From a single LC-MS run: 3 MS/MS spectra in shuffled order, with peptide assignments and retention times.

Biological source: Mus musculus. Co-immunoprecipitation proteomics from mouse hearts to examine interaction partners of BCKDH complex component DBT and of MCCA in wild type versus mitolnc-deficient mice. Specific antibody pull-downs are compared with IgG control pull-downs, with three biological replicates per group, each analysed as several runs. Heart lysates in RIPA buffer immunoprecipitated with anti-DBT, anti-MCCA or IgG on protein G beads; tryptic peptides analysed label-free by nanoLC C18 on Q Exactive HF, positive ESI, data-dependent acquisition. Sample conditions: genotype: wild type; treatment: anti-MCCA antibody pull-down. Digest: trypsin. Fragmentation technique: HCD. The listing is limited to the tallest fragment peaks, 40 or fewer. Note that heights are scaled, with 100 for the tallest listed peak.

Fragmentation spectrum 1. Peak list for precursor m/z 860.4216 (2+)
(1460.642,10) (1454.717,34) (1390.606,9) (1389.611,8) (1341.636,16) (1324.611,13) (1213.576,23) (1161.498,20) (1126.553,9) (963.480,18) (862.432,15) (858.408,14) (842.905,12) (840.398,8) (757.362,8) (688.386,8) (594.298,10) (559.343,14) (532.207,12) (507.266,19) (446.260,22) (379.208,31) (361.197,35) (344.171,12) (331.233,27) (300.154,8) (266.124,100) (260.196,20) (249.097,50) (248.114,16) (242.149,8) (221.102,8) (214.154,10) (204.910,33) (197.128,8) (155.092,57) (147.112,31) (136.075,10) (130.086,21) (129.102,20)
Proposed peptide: HQIQSYTC[+71.0371]EIDALK
Probability: 90%
Peaks accounted for: y1-H2O+ at 129.102 | y1-NH3+ at 130.086 | imm. Y at 136.075 | y1+ at 147.112 | int(QI-CO) at 214.154 | int(QI) at 242.149 | b2-H2O+ at 248.114 | b2-NH3+ at 249.097 | y2+ at 260.196 | b2+ at 266.124 | int(IDA) at 300.154 | y3+ at 331.233 | b3-H2O+ at 361.197 | b3+ at 379.208 | y4+ at 446.260 | b4+ at 507.266 | int(C[+71.0371]EID) at 532.207 | y5+ at 559.343 | b5+ at 594.298 | y6+ at 688.386 | b6+ at 757.362 | b7-H2O+ at 840.398 | b7+ at 858.408 | y7+ at 862.432 | y8+ at 963.480 | y9+ at 1126.553 | b9+ at 1161.498 | y10+ at 1213.576 | y11-NH3+ at 1324.611 | y11+ at 1341.636 | b11+ at 1389.611 | b11+ iso1 at 1390.606 | y12+ at 1454.717 | b12+ at 1460.642
Elution time: 20.0 minutes

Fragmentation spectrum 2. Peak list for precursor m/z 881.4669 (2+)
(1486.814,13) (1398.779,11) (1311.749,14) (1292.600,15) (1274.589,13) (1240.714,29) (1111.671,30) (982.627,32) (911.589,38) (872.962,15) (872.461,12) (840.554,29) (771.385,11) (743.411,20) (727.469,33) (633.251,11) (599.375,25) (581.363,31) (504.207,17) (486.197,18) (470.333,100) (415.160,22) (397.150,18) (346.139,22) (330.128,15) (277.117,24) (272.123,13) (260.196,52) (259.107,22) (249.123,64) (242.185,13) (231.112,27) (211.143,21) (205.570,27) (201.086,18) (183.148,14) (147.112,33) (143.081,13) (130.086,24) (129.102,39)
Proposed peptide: Q[+0.9840]FSSAEEAALKEPIIK
Probability: 99%
Peaks accounted for: y1-H2O+ at 129.102 | y1-NH3+ at 130.086 | int(AA) at 143.081 | y1+ at 147.112 | int(PI-CO) at 183.148 | int(AE) at 201.086 | int(PI) at 211.143 | y2-H2O+ at 242.185 | a2+ at 249.123 | b2-H2O+ at 259.107 | y2+ at 260.196 | int(EAA) at 272.123 | b2+ at 277.117 | int(AEE) at 330.128 | b3-H2O+ at 346.139 | y4+ at 470.333 | b5-H2O+ at 504.207 | y5-H2O+ at 581.363 | y5+ at 599.375 | b6-H2O+ at 633.251 | y6+ at 727.469 | y14++ at 743.411 | y7+ at 840.554 | prec-H2O++ at 872.461 | prec-H2O++ iso1 at 872.962 | y8+ at 911.589 | y9+ at 982.627 | y10+ at 1111.671 | y11+ at 1240.714 | b12-H2O+ at 1274.589 | b12+ at 1292.600 | y12+ at 1311.749 | y13+ at 1398.779
Elution time: 21.6 minutes

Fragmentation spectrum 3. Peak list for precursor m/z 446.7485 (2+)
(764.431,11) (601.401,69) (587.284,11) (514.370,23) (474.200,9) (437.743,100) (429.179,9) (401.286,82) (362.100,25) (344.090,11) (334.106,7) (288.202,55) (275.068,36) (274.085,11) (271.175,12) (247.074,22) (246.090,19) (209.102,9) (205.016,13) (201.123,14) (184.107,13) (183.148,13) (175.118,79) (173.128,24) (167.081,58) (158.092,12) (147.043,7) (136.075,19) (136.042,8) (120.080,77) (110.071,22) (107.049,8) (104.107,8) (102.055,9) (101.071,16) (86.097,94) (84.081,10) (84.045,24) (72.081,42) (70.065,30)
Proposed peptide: QM[+31.9898]SLLLR
Probability: 90%
Peaks accounted for: imm. Q-NH3 at 84.045 | imm. L/I at 86.097 | a1+ at 101.071 | y1-NH3+ at 158.092 | int(SL-CO) at 173.128 | y1+ at 175.118 | int(SL) at 201.123 | y2-NH3+ at 271.175 | b2-H2O+ at 274.085 | b2-NH3+ at 275.068 | y2+ at 288.202 | b3-NH3+ at 362.100 | y3+ at 401.286 | prec-H2O++ at 437.743 | b4-H2O+ at 474.200 | y4+ at 514.370 | b5-H2O+ at 587.284 | y5+ at 601.401 | y6+ at 764.431
Elution time: 17.8 minutes